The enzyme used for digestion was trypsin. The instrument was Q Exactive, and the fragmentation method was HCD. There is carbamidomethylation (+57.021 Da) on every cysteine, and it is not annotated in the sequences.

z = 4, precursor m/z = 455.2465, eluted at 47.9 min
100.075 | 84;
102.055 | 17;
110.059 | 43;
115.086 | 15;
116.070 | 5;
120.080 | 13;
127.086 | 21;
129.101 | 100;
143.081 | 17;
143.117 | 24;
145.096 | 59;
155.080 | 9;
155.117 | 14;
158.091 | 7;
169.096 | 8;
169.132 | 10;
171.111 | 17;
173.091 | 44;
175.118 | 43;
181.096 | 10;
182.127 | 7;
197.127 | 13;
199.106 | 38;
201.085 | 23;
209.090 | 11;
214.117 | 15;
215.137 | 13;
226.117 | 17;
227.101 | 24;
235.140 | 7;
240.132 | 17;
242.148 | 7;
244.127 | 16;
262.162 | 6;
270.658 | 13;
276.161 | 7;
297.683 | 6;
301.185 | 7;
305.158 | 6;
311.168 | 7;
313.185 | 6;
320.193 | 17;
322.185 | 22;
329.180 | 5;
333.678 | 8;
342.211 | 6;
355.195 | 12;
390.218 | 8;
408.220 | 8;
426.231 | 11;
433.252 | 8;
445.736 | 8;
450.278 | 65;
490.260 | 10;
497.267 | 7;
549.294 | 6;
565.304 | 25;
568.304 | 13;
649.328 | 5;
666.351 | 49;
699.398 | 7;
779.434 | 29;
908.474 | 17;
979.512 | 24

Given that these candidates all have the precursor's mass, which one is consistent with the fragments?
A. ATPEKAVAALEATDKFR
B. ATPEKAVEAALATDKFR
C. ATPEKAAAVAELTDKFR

Best fit: C
Per candidate, the matched b and y ions number 10 for A, 8 for B and 13 for C.

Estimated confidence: 99%
Peak identities: 450.278 [y3], 145.096 [a2], 666.351 [y5], 173.091 [b2], 175.118 [y1], 199.106 [internal TP], 779.434 [y6], 565.304 [y4], 143.117 [internal AV-28], 227.101 [internal PE], 979.512 [y8], 201.085 [internal AE], 322.185 [y2], 143.081 [internal AA], 102.055 [imm E], 171.111 [internal AV], 908.474 [y7], 244.127 [internal DK], 214.117 [internal AAA], 115.086 [internal AA-28], 215.137 [internal LT], 120.080 [imm F], 197.127 [internal LT-18], 568.304 [b12-17^2+], 355.195 [internal PEK], 426.231 [internal PEKA], 209.090 [internal PE-18], 490.260 [y8^2+], 181.096 [internal TP-18], 155.080 [b2-18], 390.218 [y6^2+], 333.678 [y5^2+], 433.252 [y3-17], 445.736 [y7-18^2+], 158.091 [y1-17], 497.267 [internal PEKAA], 311.168 [internal EKA-18], 242.148 [a3], 342.211 [internal KAAA], 549.294 [y15^3+], 313.185 [internal AAAV], 305.158 [y2-17], 649.328 [y5-17], 329.180 [internal EKA]